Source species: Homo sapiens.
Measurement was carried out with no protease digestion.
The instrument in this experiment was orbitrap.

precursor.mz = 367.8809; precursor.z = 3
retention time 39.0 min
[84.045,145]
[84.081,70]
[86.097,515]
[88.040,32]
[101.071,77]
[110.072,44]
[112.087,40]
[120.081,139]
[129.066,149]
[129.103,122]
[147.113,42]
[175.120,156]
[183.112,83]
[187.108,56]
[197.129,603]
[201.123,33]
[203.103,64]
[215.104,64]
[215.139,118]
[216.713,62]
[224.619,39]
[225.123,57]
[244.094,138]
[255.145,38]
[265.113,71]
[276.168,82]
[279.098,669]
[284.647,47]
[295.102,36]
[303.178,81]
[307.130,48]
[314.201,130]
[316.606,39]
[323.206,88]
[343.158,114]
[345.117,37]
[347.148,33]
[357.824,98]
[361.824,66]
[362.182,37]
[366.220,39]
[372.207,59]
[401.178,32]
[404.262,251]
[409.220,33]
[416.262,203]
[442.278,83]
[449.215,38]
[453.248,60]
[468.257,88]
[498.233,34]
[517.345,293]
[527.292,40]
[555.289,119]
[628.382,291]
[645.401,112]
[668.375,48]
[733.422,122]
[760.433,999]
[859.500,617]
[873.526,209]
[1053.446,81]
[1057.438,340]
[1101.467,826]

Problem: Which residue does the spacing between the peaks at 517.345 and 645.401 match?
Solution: The match is glutamine (Q): gap 128.056, residue mass 128.059.

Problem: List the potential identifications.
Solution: EIVDQIKTR - 0.99

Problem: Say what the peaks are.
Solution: 84.045 = imm(E-H2O) | 84.081 = imm(K-NH3) | 86.097 = imm(L/I) | 88.040 = imm(D) | 101.071 = imm(Q) | 112.087 = imm(R-NH3) | 175.120 = y1 | 215.139 = a2 | 225.123 = b2-H2O | 276.168 = y2 | 314.201 = y5-H2O(2+) | 323.206 = y5(2+) | 372.207 = y6-NH3(2+) | 404.262 = y3 | 517.345 = y4 | 628.382 = y5-NH3 | 645.401 = y5 | 760.433 = y6 | 859.500 = y7

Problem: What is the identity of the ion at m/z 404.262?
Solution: Peak m/z 404.262 -> y3: the last 3 residues (KTR), charge 1+.

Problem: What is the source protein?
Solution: RWD domain-containing protein 1 (RWDD1, Q9H446), residues 113 to 121.

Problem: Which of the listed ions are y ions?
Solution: y1, y2, y3, y4, y5, y6 and y7.